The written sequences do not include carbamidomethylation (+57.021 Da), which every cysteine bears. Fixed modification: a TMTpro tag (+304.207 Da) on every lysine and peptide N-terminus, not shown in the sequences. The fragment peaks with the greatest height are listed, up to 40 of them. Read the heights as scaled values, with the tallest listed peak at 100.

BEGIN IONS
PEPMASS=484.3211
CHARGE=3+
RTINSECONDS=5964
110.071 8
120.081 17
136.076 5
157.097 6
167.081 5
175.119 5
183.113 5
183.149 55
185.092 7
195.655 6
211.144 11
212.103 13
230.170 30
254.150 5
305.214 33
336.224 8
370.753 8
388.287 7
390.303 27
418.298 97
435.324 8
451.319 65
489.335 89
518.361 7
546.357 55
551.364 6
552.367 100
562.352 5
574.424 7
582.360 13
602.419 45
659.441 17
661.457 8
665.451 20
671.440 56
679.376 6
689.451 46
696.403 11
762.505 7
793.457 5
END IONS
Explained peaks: y(1)+ at 451.319, y(2)+ at 552.367, y(3)+ at 665.451, y(4)+ at 762.505, b(1)+ at 418.298, b(2)+ at 489.335, b(3)+ at 602.419, b(4)+ at 689.451, b(4)-H2O+ at 671.440, a(1)+ at 390.303, a(3)+ at 574.424, a(4)+ at 661.457, SP-CO internal at 157.097, SP-H2O internal at 167.081, PI-CO internal at 183.149, SP internal at 185.092, PI internal at 211.144, intact tag at 305.214
Interpretation: IALSPITK (prob. 0.99)
Molecular formula: C55[13C]14H121N11[15N]4O17
Calculated mass: 1449.9416 Da
Precursor error: -0.1 ppm
Cleavages seen: 7 of 7
Residues whose order the peaks leave open: none

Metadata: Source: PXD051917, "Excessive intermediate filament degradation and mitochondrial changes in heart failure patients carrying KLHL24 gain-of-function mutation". The sample was sourced from Homo sapiens. The digestion used trypsin. Note that the data were acquired on Orbitrap Exploris 480 with HCD fragmentation.